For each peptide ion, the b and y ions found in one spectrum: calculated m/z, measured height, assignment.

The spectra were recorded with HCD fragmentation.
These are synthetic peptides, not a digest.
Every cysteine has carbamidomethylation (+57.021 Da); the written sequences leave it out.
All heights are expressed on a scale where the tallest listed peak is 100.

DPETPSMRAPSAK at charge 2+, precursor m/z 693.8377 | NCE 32
147.113 : 5.7 y_1+
213.087 : 17.4 b_2+
218.150 : 3.0 y_2+
305.182 : 0.7 y_3+
342.130 : 29.8 b_3+
402.235 : 4.6 y_4+
424.226 : 0.4 y_8++
443.177 : 17.7 b_4+
472.753 : 17.8 y_9++
523.277 : 19.2 y_10++
585.266 : 0.5 b_11++
587.798 : 2.7 y_11++
620.785 : 0.9 b_12++
629.373 : 2.6 y_6+
636.324 : 63.8 y_12++
760.413 : 2.1 y_7+
847.445 : 5.9 y_8+
914.404 : 1.1 b_8+
944.498 : 100.0 y_9+
985.441 : 1.5 b_9+
1045.546 : 22.1 y_10+
1169.526 : 1.0 b_11+
1174.589 : 8.5 y_11+
1240.563 : 2.1 b_12+

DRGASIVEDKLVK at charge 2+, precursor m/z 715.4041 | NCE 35
147.113 : 100.0 y_1+
246.181 : 26.0 y_2+
359.265 : 11.1 y_3+
592.817 : 29.1 b_11++
600.310 : 15.3 b_6+
657.891 : 14.9 y_12++
699.378 : 28.9 b_7+
828.421 : 30.5 b_8+
943.448 : 49.8 b_9+
1071.543 : 17.6 b_10+

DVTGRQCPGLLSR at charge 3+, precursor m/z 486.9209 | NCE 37
175.119 : 16.7 y_1+
215.103 : 12.2 b_2+
262.151 : 6.7 y_2+
316.150 : 1.1 b_3+
321.700 : 4.8 y_6++
375.235 : 13.1 y_3+
401.716 : 0.5 y_7++
409.185 : 0.7 b_7++
488.319 : 7.5 y_4+
529.273 : 1.6 b_5+
543.795 : 1.9 y_9++
545.341 : 16.4 y_5+
572.306 : 22.4 y_10++
622.830 : 100.0 y_11++
642.393 : 40.2 y_6+
657.331 : 2.1 b_6+
672.364 : 0.7 y_12++
802.424 : 7.9 y_7+
817.362 : 2.7 b_7+
930.483 : 6.6 y_8+
971.436 : 1.5 b_9+

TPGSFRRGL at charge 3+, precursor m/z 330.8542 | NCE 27
132.102 : 0.9 y_1+
189.123 : 0.8 y_2+
199.108 : 1.2 b_2+
324.701 : 1.1 y_5++
345.224 : 1.5 y_3+
368.217 : 5.6 y_6++
396.727 : 84.8 y_7++
401.720 : 1.6 b_7++
445.254 : 100.0 y_8++
792.448 : 0.8 y_7+